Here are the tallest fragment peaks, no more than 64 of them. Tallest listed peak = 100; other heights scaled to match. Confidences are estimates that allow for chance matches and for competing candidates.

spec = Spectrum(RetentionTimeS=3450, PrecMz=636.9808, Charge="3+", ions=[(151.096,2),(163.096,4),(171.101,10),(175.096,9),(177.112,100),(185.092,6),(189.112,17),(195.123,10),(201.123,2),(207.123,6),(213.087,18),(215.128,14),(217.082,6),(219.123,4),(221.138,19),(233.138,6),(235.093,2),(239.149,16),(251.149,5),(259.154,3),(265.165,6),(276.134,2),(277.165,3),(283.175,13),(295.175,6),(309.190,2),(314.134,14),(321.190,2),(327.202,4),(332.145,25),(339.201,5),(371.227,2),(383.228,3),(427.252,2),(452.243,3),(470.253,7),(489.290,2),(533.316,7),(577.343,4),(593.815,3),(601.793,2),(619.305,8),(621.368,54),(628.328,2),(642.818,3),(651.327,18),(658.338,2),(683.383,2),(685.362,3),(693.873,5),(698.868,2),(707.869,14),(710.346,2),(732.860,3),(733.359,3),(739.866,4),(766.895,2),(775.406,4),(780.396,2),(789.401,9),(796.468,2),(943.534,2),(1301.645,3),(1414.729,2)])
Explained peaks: [(217.082, "y2-H2O"), (235.093, "y2"), (314.134, "y3-H2O"), (332.145, "y3"), (593.815, "b10++"), (642.818, "b11-NH3++"), (651.327, "b11++"), (683.383, "b6"), (698.868, "b12-H2O++"), (707.869, "b12++"), (780.396, "b13-H2O++"), (789.401, "b13++"), (796.468, "b7"), (943.534, "b8"), (1301.645, "b11"), (1414.729, "b12")]
Rank 1: VPRKSDLFQDDLYPDT
Posterior probability: 99%
Cleavages seen: 8 of 15; Observed mass: 1907.921 Da; Order not fixed by the main ion series: V1-D6, Q9-D10, D15-T16

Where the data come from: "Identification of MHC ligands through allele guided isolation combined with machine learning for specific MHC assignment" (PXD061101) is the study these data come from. Source species: Homo sapiens. Recorded for this sample: strain: LP-1; material: cell line MHC class I immunopeptides; extract: 20% acetonitrile C18 elution. Peptides analyzed as is, no protease digest. Instrument: Q Exactive (fragmentation by HCD).